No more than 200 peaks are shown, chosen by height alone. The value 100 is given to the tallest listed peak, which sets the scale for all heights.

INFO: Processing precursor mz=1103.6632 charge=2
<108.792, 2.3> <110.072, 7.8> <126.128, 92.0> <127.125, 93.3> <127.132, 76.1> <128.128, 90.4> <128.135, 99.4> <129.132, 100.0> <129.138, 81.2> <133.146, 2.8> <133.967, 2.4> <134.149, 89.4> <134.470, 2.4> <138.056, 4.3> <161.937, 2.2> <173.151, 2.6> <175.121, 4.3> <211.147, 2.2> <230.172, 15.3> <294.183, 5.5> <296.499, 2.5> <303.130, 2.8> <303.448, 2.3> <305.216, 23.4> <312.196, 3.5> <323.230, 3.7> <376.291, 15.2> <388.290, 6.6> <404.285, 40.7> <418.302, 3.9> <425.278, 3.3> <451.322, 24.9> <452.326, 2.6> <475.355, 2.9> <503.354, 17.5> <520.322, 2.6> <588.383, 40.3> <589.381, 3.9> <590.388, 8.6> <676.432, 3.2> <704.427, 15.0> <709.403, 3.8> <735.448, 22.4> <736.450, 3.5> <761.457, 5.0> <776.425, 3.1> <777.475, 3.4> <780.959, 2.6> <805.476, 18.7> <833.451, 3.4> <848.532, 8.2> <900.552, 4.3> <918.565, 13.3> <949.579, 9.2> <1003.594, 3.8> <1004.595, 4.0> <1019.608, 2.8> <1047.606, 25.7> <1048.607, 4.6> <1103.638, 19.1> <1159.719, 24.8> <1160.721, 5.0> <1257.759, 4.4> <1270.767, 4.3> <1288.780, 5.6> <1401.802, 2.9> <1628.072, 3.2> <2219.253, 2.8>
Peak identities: 451.322 y1 | 588.383 y2 | 735.448 y3 | 848.532 y4 | 949.579 y5 | 1159.719 y7 | 1288.780 y8 | 404.285 b1 | 503.354 b2 | 590.388 b3 | 704.427 b4 | 805.476 b5 | 918.565 b6 | 1047.606 b7 | 1257.759 b9 | 1270.767 y8-H2O | 900.552 b6-H2O | 376.291 a1 | 475.355 a2 | 676.432 a4 | 1019.608 a7 | 211.147 PL internal | 303.130 SNT internal | 425.278 PLTL internal | 709.403 PLTLFH internal | 110.072 imm H | 305.216 tag ion | 126.128 reporter ion | 127.125 reporter ion | 127.132 reporter ion | 128.128 reporter ion | 128.135 reporter ion | 129.132 reporter ion | 129.138 reporter ion | 133.146 reporter ion | 134.149 reporter ion | 452.326 y1 iso1 | 589.381 y2 iso1 | 736.450 y3 iso1 | 1048.607 b7 iso1 | 1160.721 y7 iso1
Best candidate: [TMTpro]-VVSNTIEPLTLFHK[TMTpro]
Confidence: 0.99
Could also be: none found
Chemical formula: C90[13C]14H170N20[15N]4O27; Monoisotopic mass: 2205.3018 Da; Error: +4.5 ppm; Bonds covered: 12 of 13; Protein's organism: Mus musculus; Measured neutral mass: 2205.312 Da

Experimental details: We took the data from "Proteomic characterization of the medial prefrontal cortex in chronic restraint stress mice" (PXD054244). The biological source of the sample is Mus musculus. Sample details: material: medial prefrontal cortex. Proteolysis was carried out with trypsin. Mass spectrometer: Orbitrap Fusion Lumos.